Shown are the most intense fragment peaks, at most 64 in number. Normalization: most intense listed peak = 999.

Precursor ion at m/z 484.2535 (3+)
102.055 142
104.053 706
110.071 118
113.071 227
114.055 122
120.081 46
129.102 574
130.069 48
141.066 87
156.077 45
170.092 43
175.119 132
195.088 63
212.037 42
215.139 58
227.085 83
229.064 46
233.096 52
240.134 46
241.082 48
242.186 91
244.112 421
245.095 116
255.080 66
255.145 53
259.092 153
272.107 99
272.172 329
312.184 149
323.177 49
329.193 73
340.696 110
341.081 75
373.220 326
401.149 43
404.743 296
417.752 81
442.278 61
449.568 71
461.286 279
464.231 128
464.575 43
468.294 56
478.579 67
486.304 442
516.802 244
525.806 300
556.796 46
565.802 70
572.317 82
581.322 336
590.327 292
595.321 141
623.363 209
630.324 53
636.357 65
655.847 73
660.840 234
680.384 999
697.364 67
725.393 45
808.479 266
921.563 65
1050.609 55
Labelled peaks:
175.119 → y1+
272.172 → y2+
373.220 → y3+
486.304 → y4+
623.363 → y5+
312.184 → y5++
680.384 → y6+
340.696 → y6++
808.479 → y7+
404.743 → y7++
921.563 → y8+
461.286 → y8++
1050.609 → y9+
525.806 → y9++
590.327 → y10++
655.847 → y11++
141.066 → b1+
272.107 → b2+
401.149 → b3+
255.145 → y2-NH3+
468.294 → y4-H2O+
516.802 → y9-H2O++
581.322 → y10-H2O++
255.080 → b2-NH3+
113.071 → a1+
244.112 → a2+
478.579 → prec-NH3+++
195.088 → internal GH
215.139 → internal LT
241.082 → internal EE-H2O
242.186 → internal LK
259.092 → internal EE
102.055 → Imm-E
104.053 → Imm-M
110.071 → Imm-H
Sequence: [Delta:H(2)C(2)]-NMEELKGHLTPR, probable, 85%; alternatively another sequence or form, outside chance, 15%
Modifications: an acetaldehyde adduct on the N-terminus | Precursor error: -0.8 ppm | Explained intensity: 74% | Cleavages seen: 11 of 11 | Order not fixed by the main ion series: none

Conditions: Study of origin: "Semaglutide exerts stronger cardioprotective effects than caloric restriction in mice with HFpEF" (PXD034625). The sample was taken from Mus musculus. Experimental condition: material: blood plasma. Cleavage enzyme: trypsin. Note that fragmentation was by HCD.